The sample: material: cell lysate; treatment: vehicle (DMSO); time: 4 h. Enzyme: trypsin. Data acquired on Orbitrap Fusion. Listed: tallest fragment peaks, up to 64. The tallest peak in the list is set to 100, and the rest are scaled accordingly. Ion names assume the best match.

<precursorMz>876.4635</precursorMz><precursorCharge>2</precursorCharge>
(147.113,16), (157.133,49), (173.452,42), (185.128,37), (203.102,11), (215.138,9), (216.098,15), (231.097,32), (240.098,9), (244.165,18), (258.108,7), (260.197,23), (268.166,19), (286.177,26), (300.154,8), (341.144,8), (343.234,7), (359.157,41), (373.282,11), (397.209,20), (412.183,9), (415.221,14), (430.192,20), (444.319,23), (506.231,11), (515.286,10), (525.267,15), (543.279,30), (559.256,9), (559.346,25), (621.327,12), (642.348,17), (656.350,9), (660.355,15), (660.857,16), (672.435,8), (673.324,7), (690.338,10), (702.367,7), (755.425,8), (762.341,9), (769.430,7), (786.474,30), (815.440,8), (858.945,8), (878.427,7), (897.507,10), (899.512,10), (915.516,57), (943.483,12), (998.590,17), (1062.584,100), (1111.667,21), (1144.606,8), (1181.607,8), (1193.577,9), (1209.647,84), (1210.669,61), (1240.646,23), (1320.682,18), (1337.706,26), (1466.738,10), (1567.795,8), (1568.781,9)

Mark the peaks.
y1 (147.113); y2 (260.197); y3 (373.282); y4 (444.319); y5 (559.346); y6 (672.435); y7 (786.474); y8 (915.516); y9 (1062.584); y10 (1209.647); y11 (1337.706); y12 (1466.738); y13 (1567.795); b2 (185.128); b3 (286.177); b4 (415.221); b5 (543.279); b6 (690.338); b10 (1193.577); y8-H2O (897.507); y11-NH3 (1320.682); y11-H2O(2+) (660.355); y11-NH3(2+) (660.857); b3-H2O (268.166); b4-H2O (397.209); b5-H2O (525.267); b6-NH3 (673.324); a2 (157.133); a5 (515.286); internal-TE-CO (203.102); internal-IT (215.138); internal-TE (231.097); internal-EQ-H2O (240.098); internal-EQ (258.108); internal-IDA (300.154); internal-TEQ-H2O (341.144); internal-TEQ (359.157)

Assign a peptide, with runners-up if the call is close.
AITEQFFENIDALLK (99%)
Probable co-eluting peptide: SGAVDIVIVDSVAALVPK (2+, m/z 877.01): b3 (216.098); y2 (244.165); y3 (343.234); b5 (430.192); b7 (642.348); y10 (998.590); y11 (1111.667)